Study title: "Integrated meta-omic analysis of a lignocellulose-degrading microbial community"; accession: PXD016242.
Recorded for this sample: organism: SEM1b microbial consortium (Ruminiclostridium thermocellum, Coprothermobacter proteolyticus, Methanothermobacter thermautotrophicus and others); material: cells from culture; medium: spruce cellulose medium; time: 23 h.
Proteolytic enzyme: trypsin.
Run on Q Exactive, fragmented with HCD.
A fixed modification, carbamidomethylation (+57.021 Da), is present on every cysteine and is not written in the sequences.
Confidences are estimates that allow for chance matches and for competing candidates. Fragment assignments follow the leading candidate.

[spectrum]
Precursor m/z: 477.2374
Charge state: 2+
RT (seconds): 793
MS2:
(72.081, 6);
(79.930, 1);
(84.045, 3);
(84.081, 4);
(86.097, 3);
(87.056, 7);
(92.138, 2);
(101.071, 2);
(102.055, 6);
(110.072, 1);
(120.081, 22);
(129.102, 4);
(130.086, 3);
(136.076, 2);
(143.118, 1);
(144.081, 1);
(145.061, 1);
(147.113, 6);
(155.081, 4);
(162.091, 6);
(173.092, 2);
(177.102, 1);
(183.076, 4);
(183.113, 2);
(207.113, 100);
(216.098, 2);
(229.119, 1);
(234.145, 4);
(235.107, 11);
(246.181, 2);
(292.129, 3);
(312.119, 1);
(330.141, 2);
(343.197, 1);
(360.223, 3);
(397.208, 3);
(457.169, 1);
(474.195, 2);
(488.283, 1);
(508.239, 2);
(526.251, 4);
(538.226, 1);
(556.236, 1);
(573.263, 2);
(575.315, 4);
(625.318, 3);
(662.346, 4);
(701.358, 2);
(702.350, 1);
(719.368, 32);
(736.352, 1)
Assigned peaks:
m/z 207.113: a2
m/z 719.368: y7
m/z 120.081: imm(F)
m/z 235.107: b2
m/z 87.056: imm(N)
m/z 147.113: y1
m/z 72.081: imm(V)
m/z 662.346: y6
m/z 575.315: y5
m/z 129.102: y1-H2O
m/z 84.081: imm(K-NH3)
m/z 84.045: imm(Q-NH3)
m/z 360.223: y3
m/z 130.086: y1-NH3
m/z 292.129: b3
m/z 701.358: y7-H2O
m/z 101.071: imm(Q)
m/z 246.181: y2
m/z 330.141: internal SQN
m/z 216.098: internal SQ
m/z 145.061: internal GS
m/z 488.283: y4
m/z 343.197: y3-NH3
First choice: SFGSSQNVK
ID confidence: 0.99
Molecular formula: C40H64N12O15
Backbone bonds with an ion: 7 of 8
Protein match: Transcription termination/antitermination protein NusA (nusA, A3DE47)
Residues: 38-46
Observed mass: 952.460 Da
Order not fixed by the main ion series: S1-F2